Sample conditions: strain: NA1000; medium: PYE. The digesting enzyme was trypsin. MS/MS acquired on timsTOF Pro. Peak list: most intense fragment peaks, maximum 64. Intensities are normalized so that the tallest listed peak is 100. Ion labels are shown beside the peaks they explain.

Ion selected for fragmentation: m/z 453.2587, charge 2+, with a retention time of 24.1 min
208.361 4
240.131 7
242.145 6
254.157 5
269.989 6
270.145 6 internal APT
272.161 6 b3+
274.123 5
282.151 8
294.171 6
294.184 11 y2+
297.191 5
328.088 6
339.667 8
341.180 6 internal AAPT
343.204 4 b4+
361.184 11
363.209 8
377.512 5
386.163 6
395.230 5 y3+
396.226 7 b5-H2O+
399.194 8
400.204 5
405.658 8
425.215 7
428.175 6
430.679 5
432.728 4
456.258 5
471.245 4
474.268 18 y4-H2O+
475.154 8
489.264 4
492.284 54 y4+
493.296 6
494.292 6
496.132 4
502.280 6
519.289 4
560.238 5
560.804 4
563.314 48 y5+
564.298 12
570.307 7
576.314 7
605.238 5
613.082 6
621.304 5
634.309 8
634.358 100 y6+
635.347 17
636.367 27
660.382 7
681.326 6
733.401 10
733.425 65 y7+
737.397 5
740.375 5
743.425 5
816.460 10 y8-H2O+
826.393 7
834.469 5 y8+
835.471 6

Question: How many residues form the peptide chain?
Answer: 9 amino acid residues.

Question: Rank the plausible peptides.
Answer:
#1 ATVAAPTFK - very high

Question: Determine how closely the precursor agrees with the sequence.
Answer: Calculated m/z 453.2582 implies an error of +1.1 ppm.